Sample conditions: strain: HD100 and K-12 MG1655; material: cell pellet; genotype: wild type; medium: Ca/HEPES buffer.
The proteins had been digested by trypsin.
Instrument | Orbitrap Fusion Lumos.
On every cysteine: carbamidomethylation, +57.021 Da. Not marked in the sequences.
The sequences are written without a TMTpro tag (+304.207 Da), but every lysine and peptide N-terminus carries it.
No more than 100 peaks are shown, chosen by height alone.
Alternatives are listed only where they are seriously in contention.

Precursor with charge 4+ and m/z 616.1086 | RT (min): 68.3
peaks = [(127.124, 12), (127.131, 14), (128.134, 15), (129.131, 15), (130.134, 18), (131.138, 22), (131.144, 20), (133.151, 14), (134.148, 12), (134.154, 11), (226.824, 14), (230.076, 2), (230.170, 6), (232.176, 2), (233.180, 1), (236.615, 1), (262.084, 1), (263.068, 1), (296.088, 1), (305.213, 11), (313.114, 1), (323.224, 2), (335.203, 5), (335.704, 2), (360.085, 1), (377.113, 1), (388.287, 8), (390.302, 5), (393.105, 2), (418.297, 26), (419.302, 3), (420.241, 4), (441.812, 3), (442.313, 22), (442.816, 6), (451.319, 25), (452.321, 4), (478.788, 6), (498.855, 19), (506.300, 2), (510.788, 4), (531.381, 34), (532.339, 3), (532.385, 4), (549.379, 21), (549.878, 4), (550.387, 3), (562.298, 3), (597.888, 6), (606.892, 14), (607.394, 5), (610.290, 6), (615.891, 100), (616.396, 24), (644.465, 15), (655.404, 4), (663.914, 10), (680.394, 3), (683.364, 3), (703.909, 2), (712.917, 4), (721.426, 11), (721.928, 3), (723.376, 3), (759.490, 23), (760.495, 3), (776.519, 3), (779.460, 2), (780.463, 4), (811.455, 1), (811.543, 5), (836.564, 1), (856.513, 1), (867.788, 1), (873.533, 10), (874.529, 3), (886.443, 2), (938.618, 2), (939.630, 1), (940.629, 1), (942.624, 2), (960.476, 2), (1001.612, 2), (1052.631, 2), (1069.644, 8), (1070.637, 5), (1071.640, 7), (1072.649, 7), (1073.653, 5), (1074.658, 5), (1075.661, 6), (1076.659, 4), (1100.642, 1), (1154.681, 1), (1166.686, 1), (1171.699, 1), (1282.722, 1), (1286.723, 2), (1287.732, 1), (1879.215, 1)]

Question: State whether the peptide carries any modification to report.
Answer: Yes, the following: oxidation on M6.

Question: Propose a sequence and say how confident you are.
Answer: ILLDNM(ox)DNDTLKK
Reliability: high, 99%
Lower-ranked matches: none found

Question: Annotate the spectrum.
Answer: reporter ion at 127.124, reporter ion at 127.131, reporter ion at 128.134, reporter ion at 129.131, reporter ion at 130.134, reporter ion at 131.138, reporter ion at 131.144, reporter ion at 133.151, reporter ion at 134.148, reporter ion at 134.154, int(DN) at 230.076, int(NM(ox)) at 262.084, int(M(ox)D) at 263.068, intact tag at 305.213, int(DNM(ox)) at 377.113, a1 at 390.302, b1 at 418.297, b1 M+1 at 419.302, y2++ at 442.313, y2++ M+1 at 442.816, y1 at 451.319, y1 M+1 at 452.321, y3++ at 498.855, b2 at 531.381, b2 M+1 at 532.385, y4++ at 549.379, y4++ M+1 at 549.878, y5-H2O++ at 597.888, y5++ at 606.892, y5++ M+1 at 607.394, b3 at 644.465, y6-NH3++ at 655.404, y6++ at 663.914, y7-NH3++ at 712.917, y7++ at 721.426, y7++ M+1 at 721.928, b4 at 759.490, b4 M+1 at 760.495, b5-NH3 at 856.513, b5 at 873.533, b5 M+1 at 874.529

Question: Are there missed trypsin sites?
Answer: Yes, 1; the enzyme did not cut after K12.

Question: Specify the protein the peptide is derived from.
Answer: Probable nicotinate-nucleotide pyrophosphorylase [carboxylating] (nadC, Q6MJL3), residues 207 to 219.

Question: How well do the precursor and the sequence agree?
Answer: Against the calculated m/z of 616.1093, the error is -1.1 ppm.